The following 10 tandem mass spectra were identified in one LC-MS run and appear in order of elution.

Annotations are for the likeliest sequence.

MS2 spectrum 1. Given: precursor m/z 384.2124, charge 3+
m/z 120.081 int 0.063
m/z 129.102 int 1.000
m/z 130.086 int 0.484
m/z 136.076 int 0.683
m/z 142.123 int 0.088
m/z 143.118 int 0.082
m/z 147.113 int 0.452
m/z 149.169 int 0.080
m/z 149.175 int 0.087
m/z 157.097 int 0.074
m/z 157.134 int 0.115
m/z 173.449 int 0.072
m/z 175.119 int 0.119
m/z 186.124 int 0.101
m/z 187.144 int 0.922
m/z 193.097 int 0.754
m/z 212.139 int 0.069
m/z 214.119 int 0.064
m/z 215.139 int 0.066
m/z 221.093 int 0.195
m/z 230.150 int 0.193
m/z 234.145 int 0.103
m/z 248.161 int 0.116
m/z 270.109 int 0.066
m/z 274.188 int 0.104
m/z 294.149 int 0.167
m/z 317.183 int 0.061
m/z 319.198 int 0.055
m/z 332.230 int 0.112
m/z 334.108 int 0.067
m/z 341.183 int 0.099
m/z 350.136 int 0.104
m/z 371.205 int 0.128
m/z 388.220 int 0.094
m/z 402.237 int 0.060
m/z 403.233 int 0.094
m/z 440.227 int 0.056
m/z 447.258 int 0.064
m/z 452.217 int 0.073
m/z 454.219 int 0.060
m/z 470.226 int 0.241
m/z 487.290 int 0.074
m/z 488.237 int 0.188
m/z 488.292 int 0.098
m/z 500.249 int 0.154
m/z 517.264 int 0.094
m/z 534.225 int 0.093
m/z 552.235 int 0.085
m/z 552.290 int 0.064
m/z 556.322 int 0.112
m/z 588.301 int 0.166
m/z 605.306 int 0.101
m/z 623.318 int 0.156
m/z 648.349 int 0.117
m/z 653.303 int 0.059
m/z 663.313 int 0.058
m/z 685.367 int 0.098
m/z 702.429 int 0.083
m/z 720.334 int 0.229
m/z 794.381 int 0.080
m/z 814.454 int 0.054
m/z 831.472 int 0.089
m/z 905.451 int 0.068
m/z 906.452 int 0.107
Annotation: 147.113 -> y1; 332.230 -> y3; 447.258 -> y4; 702.429 -> y6; 831.472 -> y7; 157.097 -> b2; 130.086 -> y1-NH3; 129.102 -> a2; 350.136 -> int(GYE); 371.205 -> int(VRD); 500.249 -> int(EVRD); 136.076 -> imm Y
Assignment: VGYEVRDGKK
Confidence: 99%
Formula: C50H83N15O16
Precursor mass error: +1.0 ppm
Species: Fusobacterium nucleatum

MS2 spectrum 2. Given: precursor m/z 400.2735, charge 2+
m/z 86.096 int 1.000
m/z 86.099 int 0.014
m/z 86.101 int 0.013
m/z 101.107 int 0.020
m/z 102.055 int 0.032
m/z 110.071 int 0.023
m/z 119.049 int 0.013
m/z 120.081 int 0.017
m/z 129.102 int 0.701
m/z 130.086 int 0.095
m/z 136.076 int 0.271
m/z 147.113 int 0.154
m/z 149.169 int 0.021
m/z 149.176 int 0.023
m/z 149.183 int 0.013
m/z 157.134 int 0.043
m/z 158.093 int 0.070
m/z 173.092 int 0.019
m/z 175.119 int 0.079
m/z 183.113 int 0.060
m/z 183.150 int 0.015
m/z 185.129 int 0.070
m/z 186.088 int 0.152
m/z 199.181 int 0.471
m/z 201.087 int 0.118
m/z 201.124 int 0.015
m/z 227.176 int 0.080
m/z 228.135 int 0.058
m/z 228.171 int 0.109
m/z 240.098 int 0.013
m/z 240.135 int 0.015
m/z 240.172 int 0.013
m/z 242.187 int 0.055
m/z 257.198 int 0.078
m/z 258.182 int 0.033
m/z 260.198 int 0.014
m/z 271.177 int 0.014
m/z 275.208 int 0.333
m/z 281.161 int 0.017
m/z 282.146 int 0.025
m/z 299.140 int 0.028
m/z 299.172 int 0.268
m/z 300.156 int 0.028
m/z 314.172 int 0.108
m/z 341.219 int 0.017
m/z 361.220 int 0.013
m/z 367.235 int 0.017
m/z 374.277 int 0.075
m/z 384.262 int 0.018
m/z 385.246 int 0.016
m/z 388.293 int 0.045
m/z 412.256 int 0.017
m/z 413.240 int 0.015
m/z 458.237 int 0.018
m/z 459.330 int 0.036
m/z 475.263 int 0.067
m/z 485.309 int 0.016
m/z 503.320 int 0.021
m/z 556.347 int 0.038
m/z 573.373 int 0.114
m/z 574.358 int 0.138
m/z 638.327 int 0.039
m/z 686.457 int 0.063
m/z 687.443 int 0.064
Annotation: 147.113 -> y1; 275.208 -> y2; 388.293 -> y3; 459.330 -> y4; 573.373 -> y5; 686.457 -> y6; 227.176 -> b2; 341.219 -> b3; 412.256 -> b4; 129.102 -> y1-H2O; 130.086 -> y1-NH3; 257.198 -> y2-H2O; 258.182 -> y2-NH3; 556.347 -> y5-NH3; 199.181 -> a2; 384.262 -> a4; 157.134 -> int(AI-CO); 158.093 -> int(NA-CO); 185.129 -> int(AI); 186.088 -> int(NA); 228.135 -> int(IN); 242.187 -> int(IK); 299.172 -> int(INA); 86.096 -> imm L/I; 101.107 -> imm K
Assignment: IINAIKK
Confidence: 99%
Formula: C37H70N10O9
Precursor mass error: -0.3 ppm
Species: Fusobacterium nucleatum
Apparently also in the isolation window: ILAEVKK (2+), giving 374.277 -> y3; 503.320 -> y4; 574.358 -> y5; 687.443 -> y6

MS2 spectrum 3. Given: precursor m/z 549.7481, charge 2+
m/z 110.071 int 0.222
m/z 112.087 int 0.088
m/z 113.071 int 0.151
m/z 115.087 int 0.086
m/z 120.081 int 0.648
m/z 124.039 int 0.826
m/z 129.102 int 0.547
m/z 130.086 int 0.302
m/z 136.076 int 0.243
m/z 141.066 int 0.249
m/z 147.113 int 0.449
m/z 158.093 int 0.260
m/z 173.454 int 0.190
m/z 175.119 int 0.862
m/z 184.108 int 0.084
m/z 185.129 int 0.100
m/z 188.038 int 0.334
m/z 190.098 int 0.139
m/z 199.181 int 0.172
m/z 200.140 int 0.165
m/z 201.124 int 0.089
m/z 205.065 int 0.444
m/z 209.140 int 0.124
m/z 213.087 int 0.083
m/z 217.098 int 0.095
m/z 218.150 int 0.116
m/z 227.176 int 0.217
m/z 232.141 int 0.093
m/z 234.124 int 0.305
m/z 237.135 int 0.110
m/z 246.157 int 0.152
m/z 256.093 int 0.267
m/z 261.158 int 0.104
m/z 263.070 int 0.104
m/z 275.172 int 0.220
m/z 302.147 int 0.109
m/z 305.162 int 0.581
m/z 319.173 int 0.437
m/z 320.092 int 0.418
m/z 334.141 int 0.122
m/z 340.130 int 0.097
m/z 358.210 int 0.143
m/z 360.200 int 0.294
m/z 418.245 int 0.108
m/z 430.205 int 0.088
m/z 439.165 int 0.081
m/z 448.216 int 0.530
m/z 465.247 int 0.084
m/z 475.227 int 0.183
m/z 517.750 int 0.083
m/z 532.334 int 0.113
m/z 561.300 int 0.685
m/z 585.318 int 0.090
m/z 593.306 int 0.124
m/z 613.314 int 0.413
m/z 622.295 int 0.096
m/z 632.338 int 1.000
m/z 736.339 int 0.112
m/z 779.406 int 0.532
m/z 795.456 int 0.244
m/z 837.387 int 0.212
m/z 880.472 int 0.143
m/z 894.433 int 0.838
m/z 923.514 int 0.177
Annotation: 175.119 -> y1; 232.141 -> y2; 319.173 -> y3; 448.216 -> y4; 561.300 -> y5; 632.338 -> y6; 779.406 -> y7; 894.433 -> y8; 205.065 -> b2; 320.092 -> b3; 158.093 -> y1-NH3; 302.147 -> y3-NH3; 430.205 -> y4-H2O; 141.066 -> b2-CH4SO; 256.093 -> b3-CH4SO; 517.750 -> parent-CH4SO 2+; 185.129 -> int(AI); 263.070 -> int(M(ox)D); 334.141 -> int(DFA); 112.087 -> imm R-NH3; 120.081 -> imm F
Assignment: GM(ox)DFAIESGR
Confidence: 99%
Formula: C45H71N13O17S
Precursor mass error: +0.4 ppm
Species: Fusobacterium nucleatum

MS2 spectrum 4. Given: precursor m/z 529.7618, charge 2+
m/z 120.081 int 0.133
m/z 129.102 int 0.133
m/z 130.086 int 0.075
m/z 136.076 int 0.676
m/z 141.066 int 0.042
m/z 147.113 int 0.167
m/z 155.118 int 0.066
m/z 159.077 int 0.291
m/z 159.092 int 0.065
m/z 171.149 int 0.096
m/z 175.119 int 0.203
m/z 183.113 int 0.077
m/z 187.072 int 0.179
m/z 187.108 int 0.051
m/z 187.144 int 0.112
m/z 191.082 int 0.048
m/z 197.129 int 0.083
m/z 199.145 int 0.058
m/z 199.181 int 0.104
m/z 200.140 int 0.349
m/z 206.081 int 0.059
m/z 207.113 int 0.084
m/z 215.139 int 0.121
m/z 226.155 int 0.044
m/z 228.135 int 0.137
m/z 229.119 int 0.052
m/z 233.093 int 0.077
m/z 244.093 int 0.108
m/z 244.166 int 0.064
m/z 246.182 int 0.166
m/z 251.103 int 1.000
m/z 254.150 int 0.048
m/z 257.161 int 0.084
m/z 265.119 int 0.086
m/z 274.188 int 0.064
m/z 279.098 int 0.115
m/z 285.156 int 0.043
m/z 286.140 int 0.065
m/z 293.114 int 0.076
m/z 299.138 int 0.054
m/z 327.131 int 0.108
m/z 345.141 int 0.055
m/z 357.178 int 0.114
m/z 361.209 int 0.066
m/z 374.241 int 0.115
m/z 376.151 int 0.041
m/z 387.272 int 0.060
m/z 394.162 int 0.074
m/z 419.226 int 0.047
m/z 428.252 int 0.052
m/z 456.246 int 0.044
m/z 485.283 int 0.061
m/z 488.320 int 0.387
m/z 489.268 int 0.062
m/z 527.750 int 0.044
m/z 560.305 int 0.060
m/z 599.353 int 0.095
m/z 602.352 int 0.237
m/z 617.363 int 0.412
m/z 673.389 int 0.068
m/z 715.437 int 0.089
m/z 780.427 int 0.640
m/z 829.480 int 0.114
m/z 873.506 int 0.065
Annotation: 175.119 -> y1; 274.188 -> y2; 387.272 -> y3; 488.320 -> y4; 617.363 -> y5; 780.427 -> y6; 279.098 -> b2; 257.161 -> y2-NH3; 599.353 -> y5-H2O; 251.103 -> a2; 187.144 -> int(TI-CO); 197.129 -> int(TI-H2O); 215.139 -> int(TI); 265.119 -> int(YE-CO); 293.114 -> int(YE); 376.151 -> int(YET-H2O); 394.162 -> int(YET); 136.076 -> imm Y
Assignment: DYYETIVR
Confidence: 99%
Formula: C48H71N11O16
Precursor mass error: +1.0 ppm
Species: Fusobacterium nucleatum
Apparently also in the isolation window: DAGTIAGLDVK (2+), giving 147.113 -> y1; 187.072 -> b2; 244.093 -> b3; 246.182 -> y2; 345.141 -> b4; 361.209 -> y3; 602.352 -> y6; 715.437 -> y7; 873.506 -> y9

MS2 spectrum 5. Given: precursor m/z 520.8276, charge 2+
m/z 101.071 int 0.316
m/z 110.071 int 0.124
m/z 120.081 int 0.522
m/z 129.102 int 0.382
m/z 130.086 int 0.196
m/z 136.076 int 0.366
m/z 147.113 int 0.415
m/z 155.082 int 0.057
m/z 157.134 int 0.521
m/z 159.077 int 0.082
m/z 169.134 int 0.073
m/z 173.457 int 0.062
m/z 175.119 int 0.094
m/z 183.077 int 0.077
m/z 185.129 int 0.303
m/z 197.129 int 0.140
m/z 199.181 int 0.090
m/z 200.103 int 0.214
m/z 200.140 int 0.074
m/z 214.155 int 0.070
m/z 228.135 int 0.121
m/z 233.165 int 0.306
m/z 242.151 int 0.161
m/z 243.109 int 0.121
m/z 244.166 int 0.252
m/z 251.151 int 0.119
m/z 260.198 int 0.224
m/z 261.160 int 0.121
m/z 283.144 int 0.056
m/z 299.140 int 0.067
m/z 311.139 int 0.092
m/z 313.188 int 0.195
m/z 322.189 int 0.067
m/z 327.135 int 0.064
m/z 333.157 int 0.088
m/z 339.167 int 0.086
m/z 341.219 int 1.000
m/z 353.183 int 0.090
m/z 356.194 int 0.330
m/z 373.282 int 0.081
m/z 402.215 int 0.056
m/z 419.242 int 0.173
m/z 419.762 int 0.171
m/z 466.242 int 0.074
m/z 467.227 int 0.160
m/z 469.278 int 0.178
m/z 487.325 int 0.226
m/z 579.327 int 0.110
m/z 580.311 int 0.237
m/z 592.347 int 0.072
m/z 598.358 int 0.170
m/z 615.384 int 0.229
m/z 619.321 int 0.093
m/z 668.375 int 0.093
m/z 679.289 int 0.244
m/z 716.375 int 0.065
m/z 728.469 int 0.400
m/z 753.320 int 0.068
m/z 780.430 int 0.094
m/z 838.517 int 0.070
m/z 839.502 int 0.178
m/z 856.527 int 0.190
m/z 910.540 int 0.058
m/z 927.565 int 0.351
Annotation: 147.113 -> y1; 260.198 -> y2; 373.282 -> y3; 487.325 -> y4; 244.166 -> y4 2+; 615.384 -> y5; 728.469 -> y6; 856.527 -> y7; 927.565 -> y8; 185.129 -> b2; 313.188 -> b3; 668.375 -> b6; 129.102 -> y1-H2O; 130.086 -> y1-NH3; 598.358 -> y5-NH3; 839.502 -> y7-NH3; 910.540 -> y8-NH3; 157.134 -> a2; 341.219 -> int(NLI); 356.194 -> int(LQN); 469.278 -> int(LQNL); 101.071 -> imm Q
Assignment: IAQLQNLIK
Confidence: 99%
Formula: C47H85N13O13
Precursor mass error: +1.6 ppm
Species: Fusobacterium nucleatum

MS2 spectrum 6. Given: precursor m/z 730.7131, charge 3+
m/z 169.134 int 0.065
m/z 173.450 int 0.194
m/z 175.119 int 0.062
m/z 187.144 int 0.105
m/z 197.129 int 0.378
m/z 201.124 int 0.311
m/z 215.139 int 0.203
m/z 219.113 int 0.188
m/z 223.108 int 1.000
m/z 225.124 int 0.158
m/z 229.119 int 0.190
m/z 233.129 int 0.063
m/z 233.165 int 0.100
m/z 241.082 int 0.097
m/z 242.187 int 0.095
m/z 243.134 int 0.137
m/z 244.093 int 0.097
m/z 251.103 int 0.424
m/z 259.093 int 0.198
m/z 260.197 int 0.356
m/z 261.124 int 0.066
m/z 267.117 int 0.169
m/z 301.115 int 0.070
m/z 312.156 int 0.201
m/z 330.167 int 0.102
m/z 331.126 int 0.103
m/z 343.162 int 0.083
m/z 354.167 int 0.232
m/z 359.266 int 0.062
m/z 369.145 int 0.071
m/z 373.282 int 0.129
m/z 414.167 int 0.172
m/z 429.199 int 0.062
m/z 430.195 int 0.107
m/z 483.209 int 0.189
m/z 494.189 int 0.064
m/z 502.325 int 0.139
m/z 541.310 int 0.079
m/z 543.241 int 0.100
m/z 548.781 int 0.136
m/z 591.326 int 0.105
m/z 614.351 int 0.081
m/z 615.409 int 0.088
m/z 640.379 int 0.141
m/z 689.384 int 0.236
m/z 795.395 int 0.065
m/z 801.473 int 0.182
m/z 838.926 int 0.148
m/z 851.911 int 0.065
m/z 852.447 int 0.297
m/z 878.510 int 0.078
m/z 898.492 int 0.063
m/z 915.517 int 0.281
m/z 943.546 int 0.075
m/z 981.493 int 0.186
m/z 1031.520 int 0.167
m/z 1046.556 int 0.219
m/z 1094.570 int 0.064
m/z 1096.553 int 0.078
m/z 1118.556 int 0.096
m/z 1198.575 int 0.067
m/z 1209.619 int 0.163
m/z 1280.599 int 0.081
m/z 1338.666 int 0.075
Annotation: 260.197 -> y2; 359.266 -> y3; 689.384 -> y6; 852.447 -> y7; 981.493 -> y8; 1094.570 -> y9; 225.124 -> b2; 354.167 -> b3; 483.209 -> b4; 1096.553 -> b9; 548.781 -> b9 2+; 851.911 -> b14 2+; 242.187 -> y2-H2O; 197.129 -> a2; 331.126 -> int(SNE); 343.162 -> int(NEV); 430.195 -> int(SNEV); 494.189 -> int(EYSN)
Assignment: (pyro)-QIEELKKEDLEYSNEVIK
Confidence: 99%
Formula: C97H156N22O35
Precursor mass error: +3.3 ppm
Species: Fusobacterium nucleatum

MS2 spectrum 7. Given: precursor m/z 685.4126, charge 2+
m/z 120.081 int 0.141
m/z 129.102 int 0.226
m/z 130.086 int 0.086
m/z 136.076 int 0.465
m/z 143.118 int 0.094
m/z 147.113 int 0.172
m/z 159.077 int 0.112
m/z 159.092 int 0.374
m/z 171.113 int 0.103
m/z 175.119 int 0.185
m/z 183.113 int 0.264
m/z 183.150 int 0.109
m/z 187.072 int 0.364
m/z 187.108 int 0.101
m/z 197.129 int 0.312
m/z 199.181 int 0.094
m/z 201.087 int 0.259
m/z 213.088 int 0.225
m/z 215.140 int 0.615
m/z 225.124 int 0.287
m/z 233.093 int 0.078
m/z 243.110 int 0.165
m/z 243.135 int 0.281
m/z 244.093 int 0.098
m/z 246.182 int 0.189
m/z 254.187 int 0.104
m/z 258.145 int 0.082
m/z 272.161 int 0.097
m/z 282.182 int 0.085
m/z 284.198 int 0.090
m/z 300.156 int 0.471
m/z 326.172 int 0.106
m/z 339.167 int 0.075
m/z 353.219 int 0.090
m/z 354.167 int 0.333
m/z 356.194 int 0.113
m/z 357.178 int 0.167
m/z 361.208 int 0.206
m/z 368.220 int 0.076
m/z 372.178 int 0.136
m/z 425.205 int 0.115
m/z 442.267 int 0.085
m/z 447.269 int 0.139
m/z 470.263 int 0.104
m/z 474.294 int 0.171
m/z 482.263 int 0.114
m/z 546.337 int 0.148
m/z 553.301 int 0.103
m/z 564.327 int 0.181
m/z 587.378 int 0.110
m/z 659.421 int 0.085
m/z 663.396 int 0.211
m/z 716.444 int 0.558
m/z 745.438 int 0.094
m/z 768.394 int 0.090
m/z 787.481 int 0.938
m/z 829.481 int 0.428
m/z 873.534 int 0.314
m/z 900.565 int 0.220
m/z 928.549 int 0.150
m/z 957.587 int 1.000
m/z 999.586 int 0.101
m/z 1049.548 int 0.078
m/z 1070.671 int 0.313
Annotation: 175.119 -> y1; 447.269 -> y4; 546.337 -> y5; 659.421 -> y6; 716.444 -> y7; 787.481 -> y8; 900.565 -> y9; 957.587 -> y10; 1070.671 -> y11; 187.072 -> b2; 300.156 -> b3; 470.263 -> b5; 159.077 -> a2; 272.161 -> a3; 442.267 -> a5; 284.198 -> int(ILG)
Assignment: GEILGIAGLVGSKR
Confidence: 99%
Formula: C60H108N18O18
Precursor mass error: +1.3 ppm
Species: Fusobacterium nucleatum
Apparently also in the isolation window: ELEAVGNALIDVK (2+), giving 147.113 -> y1; 243.135 -> b2; 246.182 -> y2; 361.208 -> y3; 372.178 -> b3; 474.294 -> y4; 587.378 -> y5; 829.481 -> y8; 928.549 -> y9; 999.586 -> y10

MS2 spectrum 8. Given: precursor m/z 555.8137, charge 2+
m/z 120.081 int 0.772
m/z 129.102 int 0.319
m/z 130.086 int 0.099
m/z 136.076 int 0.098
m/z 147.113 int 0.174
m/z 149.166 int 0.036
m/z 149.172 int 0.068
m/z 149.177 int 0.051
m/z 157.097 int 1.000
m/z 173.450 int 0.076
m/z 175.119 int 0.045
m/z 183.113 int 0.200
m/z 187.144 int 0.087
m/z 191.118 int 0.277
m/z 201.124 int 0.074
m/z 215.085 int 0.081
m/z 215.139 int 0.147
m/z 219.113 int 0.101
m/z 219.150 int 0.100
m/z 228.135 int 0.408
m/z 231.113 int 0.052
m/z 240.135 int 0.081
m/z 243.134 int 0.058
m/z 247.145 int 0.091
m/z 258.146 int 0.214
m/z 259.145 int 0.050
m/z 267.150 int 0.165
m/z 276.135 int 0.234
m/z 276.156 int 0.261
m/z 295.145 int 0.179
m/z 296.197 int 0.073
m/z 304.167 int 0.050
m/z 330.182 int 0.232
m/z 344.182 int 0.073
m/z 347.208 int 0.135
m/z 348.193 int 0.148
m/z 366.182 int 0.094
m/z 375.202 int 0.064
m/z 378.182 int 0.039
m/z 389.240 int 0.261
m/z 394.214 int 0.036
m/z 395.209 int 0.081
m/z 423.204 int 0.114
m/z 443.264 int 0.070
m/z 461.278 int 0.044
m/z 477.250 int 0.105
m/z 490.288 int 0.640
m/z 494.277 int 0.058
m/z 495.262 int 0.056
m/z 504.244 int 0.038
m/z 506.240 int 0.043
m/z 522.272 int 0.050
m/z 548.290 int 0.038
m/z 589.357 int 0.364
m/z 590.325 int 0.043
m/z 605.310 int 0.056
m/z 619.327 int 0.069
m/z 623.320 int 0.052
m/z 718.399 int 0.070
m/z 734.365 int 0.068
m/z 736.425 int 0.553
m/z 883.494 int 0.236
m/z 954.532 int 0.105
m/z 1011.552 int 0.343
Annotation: 147.113 -> y1; 276.156 -> y2; 389.240 -> y3; 490.288 -> y4; 589.357 -> y5; 736.425 -> y6; 883.494 -> y7; 954.532 -> y8; 1011.552 -> y9; 157.097 -> b2; 228.135 -> b3; 375.202 -> b4; 522.272 -> b5; 130.086 -> y1-NH3; 258.146 -> y2-H2O; 129.102 -> a2; 347.208 -> a4; 494.277 -> a5; 183.113 -> int(VT-H2O); 187.144 -> int(TL-CO); 191.118 -> int(AF-CO); 201.124 -> int(VT); 215.139 -> int(TL); 219.113 -> int(AF); 219.150 -> int(FV-CO); 243.134 -> int(LE); 247.145 -> int(FV); 267.150 -> int(FF-CO); 276.135 -> int(GAF); 295.145 -> int(FF); 330.182 -> int(FVT-H2O); 344.182 -> int(TLE); 348.193 -> int(FVT); 366.182 -> int(AFF); 394.214 -> int(FFV); 423.204 -> int(GAFF); 461.278 -> int(FVTL); 495.262 -> int(FFVT); 120.081 -> imm F
Assignment: VGAFFVTLEK
Confidence: 99%
Formula: C54H83N11O14
Precursor mass error: +0.7 ppm
Species: Fusobacterium nucleatum

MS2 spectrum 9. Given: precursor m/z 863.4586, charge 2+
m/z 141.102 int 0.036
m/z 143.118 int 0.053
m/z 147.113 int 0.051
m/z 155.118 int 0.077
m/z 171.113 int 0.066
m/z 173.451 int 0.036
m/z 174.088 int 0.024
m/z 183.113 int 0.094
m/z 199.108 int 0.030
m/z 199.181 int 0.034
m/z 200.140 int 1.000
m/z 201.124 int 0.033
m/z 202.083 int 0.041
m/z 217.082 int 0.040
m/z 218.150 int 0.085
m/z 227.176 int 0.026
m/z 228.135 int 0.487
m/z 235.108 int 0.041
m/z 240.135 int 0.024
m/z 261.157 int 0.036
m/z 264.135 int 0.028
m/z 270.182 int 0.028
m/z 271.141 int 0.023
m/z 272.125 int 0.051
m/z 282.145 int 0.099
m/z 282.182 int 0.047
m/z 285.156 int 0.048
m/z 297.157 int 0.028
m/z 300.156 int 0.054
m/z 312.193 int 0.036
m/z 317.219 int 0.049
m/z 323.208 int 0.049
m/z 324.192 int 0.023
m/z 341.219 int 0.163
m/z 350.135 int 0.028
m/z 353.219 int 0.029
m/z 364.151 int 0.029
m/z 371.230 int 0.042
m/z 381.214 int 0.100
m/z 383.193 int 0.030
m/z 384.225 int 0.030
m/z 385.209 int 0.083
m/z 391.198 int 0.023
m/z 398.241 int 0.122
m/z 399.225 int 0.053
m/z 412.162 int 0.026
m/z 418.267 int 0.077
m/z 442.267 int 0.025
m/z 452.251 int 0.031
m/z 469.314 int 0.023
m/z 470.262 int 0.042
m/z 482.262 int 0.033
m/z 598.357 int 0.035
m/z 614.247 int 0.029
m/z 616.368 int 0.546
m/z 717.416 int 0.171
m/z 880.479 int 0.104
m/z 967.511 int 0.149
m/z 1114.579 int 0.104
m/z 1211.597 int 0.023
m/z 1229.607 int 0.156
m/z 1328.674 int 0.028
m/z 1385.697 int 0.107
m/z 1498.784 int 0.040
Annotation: 147.113 -> y1; 218.150 -> y2; 317.219 -> y3; 418.267 -> y4; 616.368 -> y6; 717.416 -> y7; 880.479 -> y8; 967.511 -> y9; 1114.579 -> y10; 1229.607 -> y11; 1328.674 -> y12; 1385.697 -> y13; 1498.784 -> y14; 228.135 -> b2; 341.219 -> b3; 398.241 -> b4; 201.124 -> y2-NH3; 598.357 -> y6-H2O; 1211.597 -> y11-H2O; 323.208 -> b3-H2O; 324.192 -> b3-NH3; 381.214 -> b4-NH3; 200.140 -> a2; 143.118 -> int(LG-CO); 171.113 -> int(LG); 199.108 -> int(TP); 199.181 -> int(IL-CO); 227.176 -> int(IL); 235.108 -> int(FS); 270.182 -> int(LGV); 272.125 -> int(GVD); 282.145 -> int(TPT-H2O); 300.156 -> int(TPT); 350.135 -> int(DFS); 385.209 -> int(LGVD); 399.225 -> int(PTTV); 470.262 -> int(PTTVA)
Assignment: NILGVDFSYTPTTVAK
Confidence: 99%
Formula: C79H124N18O25
Precursor mass error: +2.4 ppm
Species: Fusobacterium nucleatum

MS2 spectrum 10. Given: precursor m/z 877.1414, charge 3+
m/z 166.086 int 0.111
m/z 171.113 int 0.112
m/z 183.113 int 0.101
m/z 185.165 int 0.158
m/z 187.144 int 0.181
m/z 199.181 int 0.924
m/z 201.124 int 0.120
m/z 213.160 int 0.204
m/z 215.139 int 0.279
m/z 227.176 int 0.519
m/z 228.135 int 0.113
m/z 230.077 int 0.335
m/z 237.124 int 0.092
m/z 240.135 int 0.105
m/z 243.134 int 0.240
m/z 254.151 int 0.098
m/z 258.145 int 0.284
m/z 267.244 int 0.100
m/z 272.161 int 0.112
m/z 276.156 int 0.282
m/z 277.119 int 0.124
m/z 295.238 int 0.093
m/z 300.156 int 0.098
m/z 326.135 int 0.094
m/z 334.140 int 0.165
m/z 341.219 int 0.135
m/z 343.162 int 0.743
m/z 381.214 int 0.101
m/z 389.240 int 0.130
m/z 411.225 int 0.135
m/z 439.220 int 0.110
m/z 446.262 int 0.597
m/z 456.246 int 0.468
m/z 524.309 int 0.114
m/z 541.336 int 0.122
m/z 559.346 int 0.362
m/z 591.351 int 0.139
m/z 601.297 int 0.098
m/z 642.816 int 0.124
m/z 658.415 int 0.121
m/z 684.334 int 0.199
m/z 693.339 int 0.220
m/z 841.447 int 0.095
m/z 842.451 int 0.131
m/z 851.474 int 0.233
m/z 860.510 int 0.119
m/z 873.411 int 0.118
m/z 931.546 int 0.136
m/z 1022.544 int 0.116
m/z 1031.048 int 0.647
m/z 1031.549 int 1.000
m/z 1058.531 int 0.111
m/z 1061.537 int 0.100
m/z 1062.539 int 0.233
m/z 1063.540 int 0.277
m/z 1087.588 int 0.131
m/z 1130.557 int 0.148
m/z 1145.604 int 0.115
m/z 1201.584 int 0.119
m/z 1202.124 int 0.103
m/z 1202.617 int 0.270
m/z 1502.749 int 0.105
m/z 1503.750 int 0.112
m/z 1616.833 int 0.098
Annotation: 276.156 -> y2; 389.240 -> y3; 446.262 -> y4; 559.346 -> y5; 658.415 -> y6; 860.510 -> y8; 931.546 -> y9; 851.474 -> y16 2+; 1031.048 -> y19 2+; 1087.588 -> y20 2+; 1202.124 -> y22 2+; 227.176 -> b2; 341.219 -> b3; 456.246 -> b4; 258.145 -> y2-H2O; 541.336 -> y5-H2O; 1022.544 -> y19-NH3 2+; 439.220 -> b4-NH3; 199.181 -> a2; 171.113 -> int(VA); 183.113 -> int(TV-H2O); 185.165 -> int(VI-CO); 201.124 -> int(TV); 213.160 -> int(VI); 215.139 -> int(IE-CO); 228.135 -> int(LN); 230.077 -> int(ND); 243.134 -> int(IE); 254.151 -> int(TVA-H2O); 272.161 -> int(TVA); 300.156 -> int(GIE); 343.162 -> int(LND); 1031.549 -> y19 2+ isotope; 1202.617 -> y22 2+ isotope
Assignment: LLNDLPFDERVEGTVATTVIGIEK
Confidence: 99%
Formula: C117H193N29O39
Precursor mass error: +0.5 ppm
Species: Fusobacterium nucleatum

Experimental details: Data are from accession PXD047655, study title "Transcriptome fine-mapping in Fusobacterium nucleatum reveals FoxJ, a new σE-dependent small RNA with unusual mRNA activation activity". Material from Fusobacterium nucleatum subsp. nucleatum ATCC 23726 was analysed. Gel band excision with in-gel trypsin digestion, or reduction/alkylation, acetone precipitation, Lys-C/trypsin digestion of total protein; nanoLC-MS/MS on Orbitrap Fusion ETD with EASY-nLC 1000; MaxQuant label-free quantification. Recorded for this sample: strain: ATCC 23726; material: cells; genome: NZ_CP028109.1. Proteins were cut into peptides with trypsin. These are HCD spectra acquired on Orbitrap Fusion.